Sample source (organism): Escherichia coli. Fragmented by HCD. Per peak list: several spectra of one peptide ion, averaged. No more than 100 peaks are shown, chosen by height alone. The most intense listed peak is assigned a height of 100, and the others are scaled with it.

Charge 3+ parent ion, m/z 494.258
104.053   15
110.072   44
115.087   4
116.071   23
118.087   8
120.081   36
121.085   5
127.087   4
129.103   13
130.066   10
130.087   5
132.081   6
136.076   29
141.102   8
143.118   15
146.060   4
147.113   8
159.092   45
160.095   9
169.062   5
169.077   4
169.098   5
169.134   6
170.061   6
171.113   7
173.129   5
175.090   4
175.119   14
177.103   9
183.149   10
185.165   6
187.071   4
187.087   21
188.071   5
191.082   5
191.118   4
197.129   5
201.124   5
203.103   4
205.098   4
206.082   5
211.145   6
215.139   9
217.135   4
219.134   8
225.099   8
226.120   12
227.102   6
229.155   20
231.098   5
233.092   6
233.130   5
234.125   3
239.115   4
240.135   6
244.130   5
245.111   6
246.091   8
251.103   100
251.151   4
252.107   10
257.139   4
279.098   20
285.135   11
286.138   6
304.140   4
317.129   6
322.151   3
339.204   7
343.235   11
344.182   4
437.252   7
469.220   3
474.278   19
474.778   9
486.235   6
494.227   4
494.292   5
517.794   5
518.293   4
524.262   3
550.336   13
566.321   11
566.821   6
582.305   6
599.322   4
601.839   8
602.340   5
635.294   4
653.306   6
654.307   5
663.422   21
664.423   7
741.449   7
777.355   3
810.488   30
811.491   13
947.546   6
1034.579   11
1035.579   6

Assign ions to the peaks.
175.119  y1
437.252  y3
550.336  y4
663.422  y5
810.488  y6
947.546  y7
474.278  y7²⁺
1034.579  y8
517.794  y8²⁺
566.321  y9²⁺
601.839  y10²⁺
279.098  b2
251.103  a2
141.102  AP-CO internal
169.098  AP internal
225.099  SH internal
257.139  HF-CO internal
285.135  HF internal
304.140  PSH-H2O internal
322.151  PSH internal
469.220  PSHF internal
582.305  PSHFL internal
110.072  imm. H
120.081  imm. F
136.076  imm. Y
121.085  imm. F M+1
252.107  a2 M+1
474.778  y7²⁺ M+1
518.293  y8²⁺ M+1
566.821  y9²⁺ M+1
602.340  y10²⁺ M+1
664.423  y5 M+1
811.491  y6 M+1
1035.579  y8 M+1

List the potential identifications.
DYAPSHFLLYVR
Est. probability: 0.99

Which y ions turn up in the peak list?
y1, y3, y4, y5, y6, y7, y8, y9 and y10.

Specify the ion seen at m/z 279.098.
m/z 279.098 is labelled b2, which refers to the first 2 residues (DY), charge 1+.